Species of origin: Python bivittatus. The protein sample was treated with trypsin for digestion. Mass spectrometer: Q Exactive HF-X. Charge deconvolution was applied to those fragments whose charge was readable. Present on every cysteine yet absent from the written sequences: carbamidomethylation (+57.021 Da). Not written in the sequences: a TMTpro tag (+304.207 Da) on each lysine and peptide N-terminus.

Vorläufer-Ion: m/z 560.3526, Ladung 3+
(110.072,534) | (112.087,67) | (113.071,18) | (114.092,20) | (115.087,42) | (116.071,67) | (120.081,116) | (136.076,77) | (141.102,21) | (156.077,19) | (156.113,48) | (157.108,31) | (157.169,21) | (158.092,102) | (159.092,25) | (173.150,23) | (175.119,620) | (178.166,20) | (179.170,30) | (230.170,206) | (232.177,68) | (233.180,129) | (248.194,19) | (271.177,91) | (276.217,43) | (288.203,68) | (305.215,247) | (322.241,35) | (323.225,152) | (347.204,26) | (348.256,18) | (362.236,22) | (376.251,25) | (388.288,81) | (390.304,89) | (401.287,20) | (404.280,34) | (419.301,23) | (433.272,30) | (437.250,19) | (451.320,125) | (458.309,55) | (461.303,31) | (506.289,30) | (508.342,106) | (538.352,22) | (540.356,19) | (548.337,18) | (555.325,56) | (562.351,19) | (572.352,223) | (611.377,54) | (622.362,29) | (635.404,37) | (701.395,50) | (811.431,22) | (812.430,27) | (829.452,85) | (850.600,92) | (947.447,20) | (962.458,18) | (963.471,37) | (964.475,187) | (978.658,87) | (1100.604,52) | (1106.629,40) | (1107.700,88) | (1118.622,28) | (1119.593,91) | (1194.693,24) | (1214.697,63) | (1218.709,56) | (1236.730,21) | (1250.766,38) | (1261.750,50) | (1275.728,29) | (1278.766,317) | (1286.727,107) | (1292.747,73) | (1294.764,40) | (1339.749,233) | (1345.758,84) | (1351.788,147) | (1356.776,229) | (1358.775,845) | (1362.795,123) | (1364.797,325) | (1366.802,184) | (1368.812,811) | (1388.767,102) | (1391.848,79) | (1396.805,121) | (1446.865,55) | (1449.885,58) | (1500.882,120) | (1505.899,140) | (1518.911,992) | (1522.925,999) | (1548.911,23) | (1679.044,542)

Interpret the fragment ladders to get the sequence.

Precursor: m/z 560.3526; charge: 3+; neutral mass: 1678.036 Da.

From the C-terminus, the y series, with water plus one proton (19.018) as its origin:
y1 175.119: +156.101 = R
y2 288.203: +113.084 = L/I
y3 401.287: +113.084 = L/I
y4 458.309: +57.022 = G
y5 572.352: +114.043 = N
y6 701.395: +129.043 = E
y7 829.452: +128.057 = Q
y8 1261.750: +432.298 = K(+304.21)
From the last y ion up to MH+: 417.29 = L/I with the terminal +304.21

We read the b series from the N-terminus, starting from a proton (1.007):
b2 850.600: +849.593 = a mass that would fit K(+304.21) + L/I, after taking off the terminal +304.21
b3 978.658: +128.058 = Q
b4 1107.700: +129.042 = E
b6 1278.766: +171.066 = a mass that would fit G + N
b7 1391.848: +113.082 = L/I
What remains between the final b ion and the whole peptide (MH+, less water)? 269.18 = a mass that would fit L/I + R

Result: LKQENGILR, 1678.039 Da (calculated). The steps do not tell L from I, so the letters chosen there are not shown by the ladders.

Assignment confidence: 99%
Identified fragments: imm(R-NH3) 112.087, y1-H2O 157.108, y1-NH3 158.092, y1 175.119, y2-NH3 271.177, y2 288.203, intact tag 305.215, a1 390.304, y3 401.287, y4 458.309, y5-NH3 555.325, y5 572.352, b5++ 611.377, y6 701.395, y7-NH3 812.430, y7 829.452, b2 850.600, b3 978.658, b4 1107.700, a6 1250.766, y8 1261.750, b6 1278.766, b7 1391.848, prec 1679.044